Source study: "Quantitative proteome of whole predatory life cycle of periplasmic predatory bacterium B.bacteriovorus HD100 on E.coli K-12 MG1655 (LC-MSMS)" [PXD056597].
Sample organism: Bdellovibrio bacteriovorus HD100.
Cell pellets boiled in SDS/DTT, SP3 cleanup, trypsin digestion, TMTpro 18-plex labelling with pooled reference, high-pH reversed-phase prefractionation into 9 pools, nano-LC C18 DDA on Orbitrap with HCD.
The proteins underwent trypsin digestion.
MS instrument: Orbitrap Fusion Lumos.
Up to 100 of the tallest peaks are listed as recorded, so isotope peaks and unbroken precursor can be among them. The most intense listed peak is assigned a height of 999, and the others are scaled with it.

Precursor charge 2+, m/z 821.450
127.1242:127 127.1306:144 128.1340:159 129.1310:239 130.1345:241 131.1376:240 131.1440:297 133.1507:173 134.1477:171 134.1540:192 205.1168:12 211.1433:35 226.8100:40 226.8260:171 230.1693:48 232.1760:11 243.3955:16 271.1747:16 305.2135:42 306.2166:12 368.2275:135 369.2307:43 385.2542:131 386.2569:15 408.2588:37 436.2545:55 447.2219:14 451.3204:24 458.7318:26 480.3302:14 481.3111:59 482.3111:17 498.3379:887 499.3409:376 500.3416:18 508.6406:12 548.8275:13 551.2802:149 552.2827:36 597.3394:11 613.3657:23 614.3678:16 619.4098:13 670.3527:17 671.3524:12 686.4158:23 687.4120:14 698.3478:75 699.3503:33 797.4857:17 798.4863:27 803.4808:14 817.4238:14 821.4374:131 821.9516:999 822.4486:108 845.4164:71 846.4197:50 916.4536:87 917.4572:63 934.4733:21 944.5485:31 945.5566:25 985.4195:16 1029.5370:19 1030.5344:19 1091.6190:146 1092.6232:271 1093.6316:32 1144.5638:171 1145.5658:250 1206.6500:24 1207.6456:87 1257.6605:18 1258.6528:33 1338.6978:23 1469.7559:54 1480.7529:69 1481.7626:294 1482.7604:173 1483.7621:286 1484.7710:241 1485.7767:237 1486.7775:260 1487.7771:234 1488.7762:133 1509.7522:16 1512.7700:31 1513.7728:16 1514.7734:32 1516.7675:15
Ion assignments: 385.2542 = y3; 498.3379 = y4; 613.3657 = y5; 797.4857 = y7; 944.5485 = y8; 1091.6190 = y9; 1206.6500 = y10; 436.2545 = b1; 551.2802 = b2; 698.3478 = b3; 845.4164 = b4; 916.4536 = b5; 1029.5370 = b6; 1144.5638 = b7; 271.1747 = y2-NH3; 368.2275 = y3-NH3; 480.3302 = y4-H2O; 481.3111 = y4-NH3; 408.2588 = a1; 670.3527 = a3; 817.4238 = a4; 211.1433 = internal LP; 447.2219 = internal FALD; 305.2135 = tag ion; 127.1242 = reporter ion; 127.1306 = reporter ion; 128.1340 = reporter ion; 129.1310 = reporter ion; 130.1345 = reporter ion; 131.1376 = reporter ion; 131.1440 = reporter ion; 133.1507 = reporter ion; 134.1477 = reporter ion; 134.1540 = reporter ion; 306.2166 = tag ion 13C; 369.2307 = y3-NH3 13C; 386.2569 = y3 13C; 482.3111 = y4-NH3 13C; 499.3409 = y4 13C; 500.3416 = y4 13C2; 552.2827 = b2 13C; 614.3678 = y5 13C; 671.3524 = a3 13C; 699.3503 = b3 13C; 846.4197 = b4 13C; 917.4572 = b5 13C; 945.5566 = y8 13C; 1030.5344 = b6 13C
Peptide matches:
#1 [TMTpro]-MDFFALDLPIR (99%)
Theoretical neutral mass: 1640.8921 Da
Share of listed intensity explained: 52%
Cleavages seen: 8 of 10
Neutral mass: 1640.885 Da
Stretches of unproven order: P9-R11